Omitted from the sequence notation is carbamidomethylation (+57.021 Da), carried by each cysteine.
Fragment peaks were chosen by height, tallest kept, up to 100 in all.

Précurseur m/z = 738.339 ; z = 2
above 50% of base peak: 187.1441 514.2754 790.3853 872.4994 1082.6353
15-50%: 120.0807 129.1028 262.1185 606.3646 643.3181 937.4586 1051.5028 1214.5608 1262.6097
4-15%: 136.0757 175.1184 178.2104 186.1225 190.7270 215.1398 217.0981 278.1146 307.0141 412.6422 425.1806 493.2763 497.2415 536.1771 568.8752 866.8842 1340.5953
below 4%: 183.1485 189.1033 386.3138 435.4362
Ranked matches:
1. FNYNFFEPNQR (near certain)
Theoretical neutral mass: 1474.6630 Da; Matched intensity: 45%; Bond coverage: 7 of 10; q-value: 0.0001; Taxon: Trichoplusia ni; Precursor neutral mass: 1474.663 Da; Residues whose order the peaks leave open: F1-N2, P8-Q10
Fragment annotation:
  514.2754 y4
  790.3853 y6
  1051.5028 y8
  262.1185 b2
  120.0807 immonium F
  937.4586 y7
  1214.5608 y9
  643.3181 y5
  136.0757 immonium Y
  175.1184 y1
  278.1146 int(NY)
  497.2415 y4-NH3
  425.1806 b3

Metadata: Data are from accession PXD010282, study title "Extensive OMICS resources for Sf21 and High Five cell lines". Species listed for the study: Spodoptera frugiperda and Trichoplusia ni. Sample details: strain: High Five; material: cells; extract: tryptic peptides, high pH reversed-phase prefractionated; method: MaxQuant Andromeda peak list, HCD FTMS. Protein digestion was performed with trypsin. Where isotope peaks gave a fragment's charge, it was converted to its singly charged m/z.